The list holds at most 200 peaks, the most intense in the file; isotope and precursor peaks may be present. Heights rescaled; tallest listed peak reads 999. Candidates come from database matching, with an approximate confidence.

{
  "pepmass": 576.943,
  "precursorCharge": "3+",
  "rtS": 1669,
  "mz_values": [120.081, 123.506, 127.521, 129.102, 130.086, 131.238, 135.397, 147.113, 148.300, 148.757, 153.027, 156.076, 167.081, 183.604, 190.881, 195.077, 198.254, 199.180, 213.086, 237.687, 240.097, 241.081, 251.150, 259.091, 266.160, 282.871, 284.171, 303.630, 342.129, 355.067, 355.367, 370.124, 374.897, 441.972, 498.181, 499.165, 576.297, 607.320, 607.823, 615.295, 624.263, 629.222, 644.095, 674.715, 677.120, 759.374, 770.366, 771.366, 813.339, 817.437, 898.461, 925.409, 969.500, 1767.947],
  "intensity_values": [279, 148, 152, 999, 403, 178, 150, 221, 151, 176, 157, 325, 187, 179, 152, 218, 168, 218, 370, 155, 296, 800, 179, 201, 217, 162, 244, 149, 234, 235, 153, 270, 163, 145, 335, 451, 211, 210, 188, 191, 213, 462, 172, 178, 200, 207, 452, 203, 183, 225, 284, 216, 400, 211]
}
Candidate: QEEEMLAKDEELHK [fairly confident, 90%]
Modified residues: none; Formula: C72H117N19O28S; Theoretical neutral mass: 1727.8036 Da; Protein match: Myosin-9 (MYH9, A0A671YF00); Protein positions: 860-873; Organism: Sparus aurata; Precursor neutral mass: 1727.807 Da
Assigned peaks: y(1)-H2O+ = 129.102, b(2)-NH3+ = 241.081, b(5)-H2O+ = 629.222, y(6)+ = 770.366, b(4)-NH3+ = 499.165, y(1)-NH3+ = 130.086, y(8)+ = 969.500, b(4)-H2O+ = 498.181, b(2)-H2O+ = 240.097, y(7)+ = 898.461, b(3)-NH3+ = 370.124, y(2)+ = 284.171, y(1)+ = 147.113, y(2)-H2O+ = 266.160, y(10)++ = 607.320, y(6)+ 13C = 771.366, y(10)++ 13C = 607.823, b(7)-H2O+ = 813.339

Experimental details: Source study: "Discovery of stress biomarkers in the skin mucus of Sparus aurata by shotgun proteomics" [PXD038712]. Species of origin: Sparus aurata. Sample details: material: skin mucus; treatment: hypoxia. The protease used was trypsin. Instrument: Q Exactive.